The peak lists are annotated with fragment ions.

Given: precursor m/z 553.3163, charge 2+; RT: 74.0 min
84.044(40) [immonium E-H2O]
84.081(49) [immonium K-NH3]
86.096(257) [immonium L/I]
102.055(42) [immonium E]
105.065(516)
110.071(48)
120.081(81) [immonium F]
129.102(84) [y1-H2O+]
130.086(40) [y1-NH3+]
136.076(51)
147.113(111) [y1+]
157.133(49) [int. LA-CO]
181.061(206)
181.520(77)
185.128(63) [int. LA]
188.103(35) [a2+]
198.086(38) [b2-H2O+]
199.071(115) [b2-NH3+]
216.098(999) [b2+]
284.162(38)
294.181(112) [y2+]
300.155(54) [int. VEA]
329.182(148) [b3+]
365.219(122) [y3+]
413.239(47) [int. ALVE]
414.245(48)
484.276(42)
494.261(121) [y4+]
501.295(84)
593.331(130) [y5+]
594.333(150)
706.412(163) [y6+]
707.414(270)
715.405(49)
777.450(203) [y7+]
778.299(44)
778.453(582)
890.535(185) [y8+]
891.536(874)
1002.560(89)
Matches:
* SQLALVEAFK | high
PTMs: none; Elemental formula: C51H84N12O15; Precursor error: +0.1 ppm; From protein: MAG1 (MAG1, S8F4K6); Position in protein: 409-418; Species: Toxoplasma gondii; Neutral mass: 1104.618 Da

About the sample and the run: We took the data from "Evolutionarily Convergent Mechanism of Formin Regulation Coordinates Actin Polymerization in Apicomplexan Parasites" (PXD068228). Sample: Toxoplasma gondii ME49. Sample details: strain: ME49; extract: in-gel tryptic digest. Protease: trypsin. Data were collected on Orbitrap Eclipse.